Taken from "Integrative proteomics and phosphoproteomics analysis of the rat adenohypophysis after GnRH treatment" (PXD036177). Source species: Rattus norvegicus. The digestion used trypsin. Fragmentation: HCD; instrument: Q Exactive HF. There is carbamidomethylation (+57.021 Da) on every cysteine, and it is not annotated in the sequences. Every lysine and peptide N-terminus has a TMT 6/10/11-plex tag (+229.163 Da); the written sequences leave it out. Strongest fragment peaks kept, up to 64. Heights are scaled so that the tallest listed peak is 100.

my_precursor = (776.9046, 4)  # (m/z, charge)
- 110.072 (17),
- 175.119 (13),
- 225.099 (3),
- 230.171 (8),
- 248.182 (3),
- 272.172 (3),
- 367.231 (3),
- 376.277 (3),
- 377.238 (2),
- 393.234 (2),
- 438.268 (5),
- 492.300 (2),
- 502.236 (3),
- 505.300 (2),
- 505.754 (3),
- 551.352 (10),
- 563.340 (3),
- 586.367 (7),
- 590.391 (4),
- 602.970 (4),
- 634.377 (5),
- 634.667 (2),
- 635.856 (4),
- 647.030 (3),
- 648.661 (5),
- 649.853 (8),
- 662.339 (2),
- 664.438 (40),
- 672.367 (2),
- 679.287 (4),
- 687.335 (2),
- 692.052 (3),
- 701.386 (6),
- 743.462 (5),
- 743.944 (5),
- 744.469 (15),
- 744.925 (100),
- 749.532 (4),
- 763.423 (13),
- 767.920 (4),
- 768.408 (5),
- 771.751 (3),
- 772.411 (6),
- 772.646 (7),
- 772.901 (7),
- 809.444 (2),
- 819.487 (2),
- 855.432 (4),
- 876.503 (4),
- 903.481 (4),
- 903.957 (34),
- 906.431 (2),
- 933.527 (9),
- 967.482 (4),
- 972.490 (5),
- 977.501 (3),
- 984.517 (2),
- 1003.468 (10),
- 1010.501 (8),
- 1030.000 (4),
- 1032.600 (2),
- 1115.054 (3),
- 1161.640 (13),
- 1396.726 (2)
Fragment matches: 175.119: y1; 679.287: y6; 1003.468: y9; 502.236: y9^2; 855.432: y13^2; 903.957: y14^2; 602.970: y14^3; 972.490: y15^2; 648.661: y15^3; 1030.000: y16^2; 1115.054: y18^2; 393.234: b1; 492.300: b2; 563.340: b3; 634.377: b4; 763.423: b5; 876.503: b6; 933.527: b7; 1161.640: b9; 649.853: b10^2; 647.030: b14^3; 701.386: b15^3; 771.751: b17^3; 809.444: b18^3; 977.501: b23^3; 772.411: prec-H2O^4; 772.646: prec-NH3^4; 110.072: immonium H; 230.171: tag ion; 772.901: prec-NH3^4 iso1
Best hit: YVAAELGLDHPGKEYPNICAGTDR [almost certain, 99%]
Modifications: only the fixed ones
Mass error: +2.9 ppm
Matched intensity: 44%
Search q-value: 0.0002
Source protein: Uridine phosphorylase (Upp1, Q499V1)
Protein positions: 73-96
Observed mass: 3103.589 Da